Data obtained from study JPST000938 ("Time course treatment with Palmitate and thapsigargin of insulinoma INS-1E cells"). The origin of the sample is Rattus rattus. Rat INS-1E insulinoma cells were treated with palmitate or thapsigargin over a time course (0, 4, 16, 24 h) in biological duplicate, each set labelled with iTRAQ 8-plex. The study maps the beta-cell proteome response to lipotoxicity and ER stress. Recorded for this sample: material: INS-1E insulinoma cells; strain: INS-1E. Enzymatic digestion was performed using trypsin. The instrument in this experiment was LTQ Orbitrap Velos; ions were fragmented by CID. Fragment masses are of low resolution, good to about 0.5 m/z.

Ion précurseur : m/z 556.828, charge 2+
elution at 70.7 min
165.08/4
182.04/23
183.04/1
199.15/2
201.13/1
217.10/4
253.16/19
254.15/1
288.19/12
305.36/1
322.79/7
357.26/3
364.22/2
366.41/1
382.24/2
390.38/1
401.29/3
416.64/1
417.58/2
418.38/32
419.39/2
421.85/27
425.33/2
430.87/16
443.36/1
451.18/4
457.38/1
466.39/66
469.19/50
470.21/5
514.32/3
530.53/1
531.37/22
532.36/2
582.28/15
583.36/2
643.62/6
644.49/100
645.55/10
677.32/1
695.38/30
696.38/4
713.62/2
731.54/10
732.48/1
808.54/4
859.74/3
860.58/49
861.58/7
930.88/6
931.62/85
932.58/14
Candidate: [iTRAQ8plex]-ILISEAY, probability 99%
Chemical formula: C45[13C]7H85N10[15N]O15
Intensity explained: 73%
Bonds covered: 6 of 6
Explained peaks: 182.04: y1, 253.16: y2, 382.24: y3, 469.19: y4, 582.28: y5, 695.38: y6, 418.38: b1, 531.37: b2, 644.49: b3, 731.54: b4, 860.58: b5, 931.62: b6, 165.08: y1-NH3, 451.18: y4-H2O, 713.62: b4-H2O, 419.39: b1 13C, 470.21: y4 13C, 532.36: b2 13C, 583.36: y5 13C, 645.55: b3 13C, 696.38: y6 13C, 732.48: b4 13C, 861.58: b5 13C, 932.58: b6 13C